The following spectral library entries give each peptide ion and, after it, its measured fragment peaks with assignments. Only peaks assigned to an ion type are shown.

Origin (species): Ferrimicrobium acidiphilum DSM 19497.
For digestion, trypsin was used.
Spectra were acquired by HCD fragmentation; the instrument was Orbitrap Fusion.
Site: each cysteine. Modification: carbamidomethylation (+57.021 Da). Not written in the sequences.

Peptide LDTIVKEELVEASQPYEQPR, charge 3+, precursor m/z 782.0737
[
(216.097, 32) "internal-SQ"
(229.118, 35) "b(2)"
(272.172, 51) "y(2)"
(287.135, 18) "internal-ASQ"
(312.156, 17) "b(3)-18"
(330.165, 31) "b(3)"
(390.167, 14) "internal-PYE"
(395.199, 160) "y(6)^2"
(400.230, 36) "y(3)"
(425.238, 23) "b(4)-18"
(429.233, 13) "internal-DTIV"
(443.251, 23) "b(4)"
(450.221, 23) "y(7)-18^2"
(494.229, 15) "y(8)-17^2"
(500.274, 15) "internal-KEEL"
(518.227, 15) "internal-QPYE"
(521.296, 26) "b(9)^2"
(524.306, 14) "b(5)-18"
(529.272, 45) "y(4)"
(542.319, 39) "b(5)"
(570.831, 30) "b(10)^2"
(626.345, 17) "b(11)-18^2"
(635.351, 65) "b(11)^2"
(670.872, 33) "b(12)^2"
(692.339, 65) "y(5)"
(705.383, 13) "b(13)-18^2"
(714.391, 16) "b(13)^2"
(789.391, 999) "y(6)"
(900.430, 35) "y(7)-17"
(917.451, 70) "y(7)"
(928.501, 59) "b(8)"
(987.458, 29) "y(8)-17"
(1004.483, 132) "y(8)"
(1023.572, 14) "b(9)-18"
(1041.585, 159) "b(9)"
(1075.519, 67) "y(9)"
(1140.654, 130) "b(10)"
(1204.564, 48) "y(10)"
(1269.696, 64) "b(11)"
(1340.730, 32) "b(12)"
(1409.753, 22) "b(13)-18"
(1410.761, 23) "b(13)-18+i"
(1427.771, 18) "b(13)"
(1428.765, 19) "b(13)+i"
(1537.807, 14) "b(14)-18"
(1555.827, 26) "b(14)"
]
P(correct): 99%

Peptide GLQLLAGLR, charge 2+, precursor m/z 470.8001
[
(101.071, 311) "Q immonium"
(143.117, 552) "a(2)"
(171.112, 283) "b(2)"
(175.119, 98) "y(1)"
(214.155, 59) "internal-LQ-28"
(242.149, 87) "internal-LQ"
(265.176, 38) "y(5)^2"
(271.176, 63) "a(3)"
(299.171, 504) "b(3)"
(345.225, 428) "y(3)"
(355.233, 54) "internal-LQL"
(384.259, 42) "a(4)"
(385.747, 38) "y(7)^2"
(395.231, 44) "b(4)-17"
(399.235, 39) "y(4)-17"
(412.255, 162) "b(4)"
(416.262, 828) "y(4)"
(461.795, 98) "p-18^2"
(525.342, 31) "b(5)"
(529.346, 921) "y(5)"
(642.431, 999) "y(6)"
(753.463, 188) "y(7)-17"
(770.489, 594) "y(7)"
]
P(correct): 99%

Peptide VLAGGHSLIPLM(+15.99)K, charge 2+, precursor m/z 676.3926
[
(129.102, 125) "y(1)-18"
(147.112, 150) "y(1)"
(185.165, 306) "a(2)"
(294.150, 200) "y(2)"
(407.231, 135) "y(3)"
(440.287, 255) "y(4)-64"
(504.286, 672) "y(4)"
(538.320, 251) "y(11)-64^2"
(561.300, 216) "y(11)-18^2"
(570.315, 267) "y(11)^2"
(626.863, 245) "y(12)^2"
(644.398, 786) "p-64^2"
(735.421, 270) "b(8)"
(848.503, 999) "b(9)"
(1058.648, 251) "b(11)"
(1068.582, 185) "y(10)"
(1075.630, 293) "y(11)-64"
(1139.637, 323) "y(11)"
]
P(correct): 99%

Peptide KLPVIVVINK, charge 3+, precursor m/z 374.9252
[
(129.102, 293) "y(1)-18"
(130.086, 58) "y(1)-17"
(147.113, 199) "y(1)"
(169.133, 120) "internal-PV-28"
(171.149, 176) "internal-VV-28"
(185.165, 185) "internal-VI-28"
(197.128, 341) "internal-PV"
(199.144, 193) "internal-VV"
(211.144, 39) "b(4)-17^2"
(213.160, 174) "internal-VI"
(214.191, 75) "a(2)"
(225.159, 55) "b(2)-17"
(228.134, 110) "internal-IN"
(242.187, 92) "b(2)"
(243.145, 86) "y(2)-18"
(244.130, 276) "y(2)-17"
(261.156, 939) "y(2)"
(310.213, 607) "internal-LPV"
(327.204, 86) "internal-VIN"
(339.241, 92) "b(3)"
(356.230, 47) "y(3)-18"
(357.215, 76) "y(3)-17"
(409.283, 103) "internal-PVIV"
(410.313, 217) "a(4)"
(421.282, 359) "b(4)-17"
(438.309, 667) "b(4)"
(473.310, 999) "y(4)"
(523.399, 251) "a(5)"
(534.368, 189) "b(5)-17"
(551.394, 618) "b(5)"
(572.379, 637) "y(5)"
(622.469, 60) "a(6)"
(650.464, 145) "b(6)"
]
P(correct): 99%